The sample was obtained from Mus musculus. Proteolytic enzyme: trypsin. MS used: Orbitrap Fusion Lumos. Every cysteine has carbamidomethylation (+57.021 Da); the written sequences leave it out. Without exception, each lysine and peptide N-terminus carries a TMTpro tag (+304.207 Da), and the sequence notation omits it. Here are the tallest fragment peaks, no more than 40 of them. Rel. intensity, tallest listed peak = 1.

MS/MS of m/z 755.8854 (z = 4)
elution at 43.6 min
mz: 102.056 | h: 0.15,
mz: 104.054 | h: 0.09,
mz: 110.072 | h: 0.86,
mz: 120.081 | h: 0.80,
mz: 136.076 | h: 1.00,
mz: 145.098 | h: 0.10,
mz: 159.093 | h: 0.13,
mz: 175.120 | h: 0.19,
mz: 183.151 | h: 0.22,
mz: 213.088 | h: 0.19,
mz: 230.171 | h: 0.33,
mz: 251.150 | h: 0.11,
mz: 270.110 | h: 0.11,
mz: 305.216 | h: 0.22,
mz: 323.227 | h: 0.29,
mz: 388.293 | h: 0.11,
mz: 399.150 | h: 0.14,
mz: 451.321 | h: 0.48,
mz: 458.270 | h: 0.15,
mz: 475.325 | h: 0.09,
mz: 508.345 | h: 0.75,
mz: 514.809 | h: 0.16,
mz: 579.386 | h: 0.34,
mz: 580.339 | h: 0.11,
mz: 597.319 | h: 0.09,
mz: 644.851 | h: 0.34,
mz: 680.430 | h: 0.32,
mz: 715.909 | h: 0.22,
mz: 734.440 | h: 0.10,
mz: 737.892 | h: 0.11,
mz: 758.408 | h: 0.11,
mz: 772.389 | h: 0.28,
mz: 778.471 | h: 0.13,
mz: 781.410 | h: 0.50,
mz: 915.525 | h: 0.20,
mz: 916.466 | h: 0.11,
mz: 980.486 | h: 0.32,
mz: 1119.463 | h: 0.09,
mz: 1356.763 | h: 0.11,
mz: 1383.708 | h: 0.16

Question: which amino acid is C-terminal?
K = lysine.

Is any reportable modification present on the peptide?
No, none.

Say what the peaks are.
* 102.056 = imm E
* 104.054 = imm M
* 110.072 = imm H
* 120.081 = imm F
* 136.076 = imm Y
* 159.093 = imm W
* 213.088 = internal PD
* 251.150 = internal HL
* 270.110 = internal PDG
* 305.216 = intact tag
* 451.321 = y1
* 458.270 = b6^2+
* 508.345 = y2
* 514.809 = b7^2+
* 579.386 = y3
* 580.339 = b8^2+
* 644.851 = b9^2+
* 680.430 = y4
* 734.440 = y5-NH3
* 737.892 = b10^2+
* 778.471 = b5
* 781.410 = b11^2+
* 915.525 = b6
* 980.486 = b15^2+

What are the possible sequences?
TSVSVHLMEWSPDGEYFATAGK [90%]

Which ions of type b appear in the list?
b5, b6, b7, b8, b9, b10, b11 and b15.